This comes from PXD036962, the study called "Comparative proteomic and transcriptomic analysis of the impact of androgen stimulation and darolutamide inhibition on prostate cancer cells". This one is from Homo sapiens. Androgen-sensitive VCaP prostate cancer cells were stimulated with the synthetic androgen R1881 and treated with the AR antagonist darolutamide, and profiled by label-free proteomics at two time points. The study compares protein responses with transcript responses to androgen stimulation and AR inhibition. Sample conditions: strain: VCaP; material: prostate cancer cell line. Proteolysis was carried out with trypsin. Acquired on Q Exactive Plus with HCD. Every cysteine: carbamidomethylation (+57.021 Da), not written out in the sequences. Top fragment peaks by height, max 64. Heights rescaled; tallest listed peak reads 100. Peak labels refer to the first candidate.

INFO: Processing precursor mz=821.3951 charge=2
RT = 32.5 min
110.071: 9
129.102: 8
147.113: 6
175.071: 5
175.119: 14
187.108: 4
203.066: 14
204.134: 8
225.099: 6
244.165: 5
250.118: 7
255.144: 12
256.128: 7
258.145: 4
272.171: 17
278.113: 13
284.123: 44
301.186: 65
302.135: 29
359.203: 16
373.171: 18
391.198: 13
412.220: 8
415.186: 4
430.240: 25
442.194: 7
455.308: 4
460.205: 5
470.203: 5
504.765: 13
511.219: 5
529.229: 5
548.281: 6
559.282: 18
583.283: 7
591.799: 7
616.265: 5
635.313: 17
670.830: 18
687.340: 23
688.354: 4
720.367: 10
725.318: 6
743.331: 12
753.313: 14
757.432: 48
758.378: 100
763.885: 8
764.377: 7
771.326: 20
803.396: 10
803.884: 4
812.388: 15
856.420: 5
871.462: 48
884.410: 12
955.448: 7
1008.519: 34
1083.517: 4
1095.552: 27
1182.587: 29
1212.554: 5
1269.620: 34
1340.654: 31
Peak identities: y1 175.119, y2 272.171, y3 359.203, y4 430.240, y5 559.282, y6 687.340, y7 758.378, y8 871.462, y9 1008.519, y9(2+) 504.765, y10 1095.552, y10(2+) 548.281, y11 1182.587, y11(2+) 591.799, y12 1269.620, y12(2+) 635.313, y13 1340.654, y13(2+) 670.830, y14(2+) 720.367, y15(2+) 763.885, b2 203.066, b3 302.135, b4 373.171, b5 460.205, b8 771.326, b9 884.410, b10 955.448, b11 1083.517, b12 1212.554, y2-17 255.144, y11-17(2+) 583.283, b3-18 284.123, b5-18 442.194, b6-18 529.229, b8-18 753.313, a2 175.071, a8 743.331, a9 856.420, precursor-18(2+) 812.388, int SV 187.108, int SH 225.099, int ASP 256.128, int SVA 258.145, imm H 110.071
Interpretation: DSVASSSHIAQEASPR [0.99]
PTMs: none; Elemental formula: C66H108N22O27; Monoisotopic mass: 1640.7754 Da; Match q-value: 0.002; Protein match: Sickle tail protein homolog (KIAA1217, Q5T5P2); Residues: 1698-1713